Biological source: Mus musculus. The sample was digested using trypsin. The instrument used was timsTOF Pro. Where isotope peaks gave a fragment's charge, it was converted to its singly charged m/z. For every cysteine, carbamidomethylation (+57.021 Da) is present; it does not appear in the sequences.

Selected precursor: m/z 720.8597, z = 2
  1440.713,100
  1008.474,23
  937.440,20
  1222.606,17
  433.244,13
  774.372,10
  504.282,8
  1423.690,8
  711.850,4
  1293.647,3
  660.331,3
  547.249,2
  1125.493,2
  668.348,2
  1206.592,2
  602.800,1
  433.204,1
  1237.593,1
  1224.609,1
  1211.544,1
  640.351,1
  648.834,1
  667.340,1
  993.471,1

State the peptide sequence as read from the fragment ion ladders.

Precursor m/z = 720.8597, charge = 2+, neutral mass = 1439.705 Da.

The y-ion series, read from the C-terminus, with a start of 19.018 (water plus a proton):
y? 433.204: +414.186 = an unread stretch
y? 547.249: +114.045 = N
y? 660.331: +113.082 = L/I
y? 774.372: +114.041 = N
y? 937.440: +163.068 = Y
y? 1008.474: +71.034 = A
y? 1222.606: +214.132 = possibly L/I + T
y? 1293.647: +71.041 = A
Mass difference, last y ion to MH+: 147.07 = F

Stepping through the b ions from the N-terminus, beginning from a proton (1.007):
b? 433.244: +432.237 = an unread stretch
b? 504.282: +71.038 = A
b? 667.340: +163.058 = Y

These singly charged ions give only part of the sequence: FA[214.132 Da]AYNLN[414.186 Da]. Leu and Ile weigh the same, so both are written L.

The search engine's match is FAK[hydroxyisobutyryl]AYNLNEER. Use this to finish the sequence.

214.132 Da is K[hydroxyisobutyryl], whose residues add up to 214.132.
414.186 Da is EER, whose residues add up to 414.186.
Peptide mass: 1439.704 Da (calculated).

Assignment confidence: strong
Assigned peaks: 1440.713 precursor, 1008.474 y8, 937.440 y7, 1222.606 y9, 433.244 b3, 774.372 y6, 504.282 b4, 711.850 precursor-H2O^2, 1293.647 y10, 660.331 y5, 547.249 y4, 602.800 y9-H2O^2, 433.204 y3, 667.340 b5